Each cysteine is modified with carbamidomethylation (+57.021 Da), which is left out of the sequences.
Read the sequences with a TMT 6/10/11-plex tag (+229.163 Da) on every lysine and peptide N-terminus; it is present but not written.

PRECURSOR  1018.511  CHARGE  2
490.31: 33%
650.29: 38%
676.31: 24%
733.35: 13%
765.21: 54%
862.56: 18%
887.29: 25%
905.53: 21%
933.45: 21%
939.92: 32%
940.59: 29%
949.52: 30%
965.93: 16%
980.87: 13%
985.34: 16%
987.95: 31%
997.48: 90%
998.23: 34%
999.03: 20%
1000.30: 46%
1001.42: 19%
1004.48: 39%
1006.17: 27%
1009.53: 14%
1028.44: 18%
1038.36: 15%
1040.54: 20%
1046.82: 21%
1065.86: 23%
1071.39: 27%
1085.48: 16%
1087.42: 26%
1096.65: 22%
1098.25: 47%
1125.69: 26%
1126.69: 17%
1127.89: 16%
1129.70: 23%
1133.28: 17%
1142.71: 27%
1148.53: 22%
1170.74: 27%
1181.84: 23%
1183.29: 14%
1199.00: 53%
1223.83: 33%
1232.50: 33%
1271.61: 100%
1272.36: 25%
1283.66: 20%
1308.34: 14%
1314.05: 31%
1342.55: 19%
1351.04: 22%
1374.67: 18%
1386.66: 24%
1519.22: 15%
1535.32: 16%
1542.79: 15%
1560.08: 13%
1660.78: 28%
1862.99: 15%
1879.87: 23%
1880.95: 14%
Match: SMSDDALFTYWNK (99%)
Modified residues: only the fixed ones
Elemental formula: C87[13C]8H140N18[15N]2O27S
Calculated mass: 2035.0127 Da
Backbone bonds with an ion: 7 of 12
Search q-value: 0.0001
Annotation:
| m/z | ion |
|---|---|
| 1271.61 | y8 |
| 765.21 | b5 |
| 650.29 | b4 |
| 490.31 | y2 |
| 949.52 | b7 |
| 940.59 | y5 |
| 1660.78 | b12 |
| 1087.42 | y6 |
| 676.31 | y3 |
| 1386.66 | y9 |
| 1096.65 | b8 |
| 1342.55 | b10-H2O |
| 1009.53 | prec-H2O(2+) |

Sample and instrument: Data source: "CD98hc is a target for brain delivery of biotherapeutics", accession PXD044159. Species of origin: Homo sapiens. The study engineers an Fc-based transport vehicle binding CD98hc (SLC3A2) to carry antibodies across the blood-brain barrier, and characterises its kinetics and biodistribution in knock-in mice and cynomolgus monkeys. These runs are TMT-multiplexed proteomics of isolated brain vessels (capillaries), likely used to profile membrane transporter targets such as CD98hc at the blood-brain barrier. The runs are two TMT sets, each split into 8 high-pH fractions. Proteins were digested with trypsin. Spectra were acquired by CID fragmentation; the instrument was Orbitrap Fusion. Fragment tolerance: 0.5 m/z.